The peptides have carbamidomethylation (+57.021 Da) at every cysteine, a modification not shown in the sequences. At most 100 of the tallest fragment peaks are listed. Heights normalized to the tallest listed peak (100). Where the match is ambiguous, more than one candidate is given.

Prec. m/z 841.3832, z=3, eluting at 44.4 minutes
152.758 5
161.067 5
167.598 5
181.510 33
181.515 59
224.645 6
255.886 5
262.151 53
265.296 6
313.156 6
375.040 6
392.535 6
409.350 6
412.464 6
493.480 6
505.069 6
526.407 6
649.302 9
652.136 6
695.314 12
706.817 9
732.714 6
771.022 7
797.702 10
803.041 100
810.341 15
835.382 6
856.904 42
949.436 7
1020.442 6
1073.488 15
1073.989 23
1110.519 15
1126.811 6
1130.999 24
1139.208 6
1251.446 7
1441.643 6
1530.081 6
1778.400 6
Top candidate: DPYYRDPYARDPYAAPAYDSR, probability 0.90
Monoisotopic mass: 2521.1299 Da | Explained intensity: 56% | From protein: RRM domain-containing protein (CHLRE_17g729150v5, A0A2K3CQV3) | Location: 204-224 | Order taken from the database: P2-R5, P7-R10, P12-Y18, S20-R21
Explained peaks: y2 at 262.151, b10^2+ at 649.302, b5 at 695.314, b11^2+ at 706.817, y20^3+ at 803.041, b6 at 810.341, prec-H2O^3+ at 835.382, y15^2+ at 856.904, b18^2+ at 1073.488, b18^2+ iso1 at 1073.989, y10 at 1110.519, b19^2+ at 1130.999

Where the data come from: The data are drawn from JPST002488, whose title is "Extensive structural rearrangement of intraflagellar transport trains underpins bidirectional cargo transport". Species sampled: Chlamydomonas reinhardtii. Deciliated cilia cross-linked in situ with 1 mM DSSO, acetone precipitated, reduced, alkylated, digested with trypsin/LysC, C18 desalted, fractionated by Superdex 30 size exclusion chromatography; Orbitrap Eclipse LC-MS with FAIMS at several compensation voltages. Sample details: strain: CC-4422 (dhc1b-3, mt+); genotype: dhc1b-3 temperature-sensitive dynein-2 heavy chain mutant; material: cilia; treatment: 34 °C for 10 hours, in situ DSSO cross-linking; medium: Tris-acetate-phosphate (TAP); extract: DSSO cross-linked peptides, size exclusion chromatography fraction; fraction: SEC B12. The proteins underwent trypsin digestion. MS instrument: Orbitrap Eclipse.